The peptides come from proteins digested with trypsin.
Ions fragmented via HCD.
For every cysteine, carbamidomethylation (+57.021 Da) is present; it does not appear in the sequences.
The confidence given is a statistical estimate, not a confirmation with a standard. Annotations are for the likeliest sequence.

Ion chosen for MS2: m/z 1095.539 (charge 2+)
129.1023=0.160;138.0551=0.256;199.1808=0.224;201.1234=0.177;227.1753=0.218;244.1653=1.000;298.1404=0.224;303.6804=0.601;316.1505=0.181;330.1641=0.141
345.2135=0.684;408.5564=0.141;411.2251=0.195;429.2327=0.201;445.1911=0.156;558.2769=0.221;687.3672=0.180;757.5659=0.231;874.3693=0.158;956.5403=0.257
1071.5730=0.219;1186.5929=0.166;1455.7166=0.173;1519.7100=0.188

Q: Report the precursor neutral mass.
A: 2189.063 Da, the result of (m/z minus 1.00728) times 2.

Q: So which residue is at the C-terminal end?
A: K, that is, lysine.

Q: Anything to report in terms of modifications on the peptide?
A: Yes, the peptide is modified: oxidation on M8.

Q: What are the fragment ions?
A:
- y1-H2O, 129.1023
- a2, 199.1808
- internal SL, 201.1234
- b2, 227.1753
- y2, 244.1653
- internal IDS-H2O, 298.1404
- internal IDS, 316.1505
- internal SLE, 330.1641
- y3, 345.2135
- b4-H2O, 411.2251
- b4, 429.2327
- internal DSLE, 445.1911
- y6, 687.3672
- y9, 956.5403
- y10, 1071.5730
- y11, 1186.5929
- y13-CH4SO, 1455.7166
- y13, 1519.7100

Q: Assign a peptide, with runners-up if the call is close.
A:
1) LIDSLEWM[Oxidation]DDGLVNDITPK (0.99)

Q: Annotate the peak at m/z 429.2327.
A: For m/z 429.2327, the assignment is b4: the first 4 residues (LIDS), charge 1+.

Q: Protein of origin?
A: Fatty acyl-CoA reductase 1 (FAR1, Q8WVX9, Homo sapiens), residues 177 to 195.

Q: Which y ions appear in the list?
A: y2, y3, y6, y9, y10, y11 and y13.

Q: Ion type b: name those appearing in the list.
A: b2 and b4.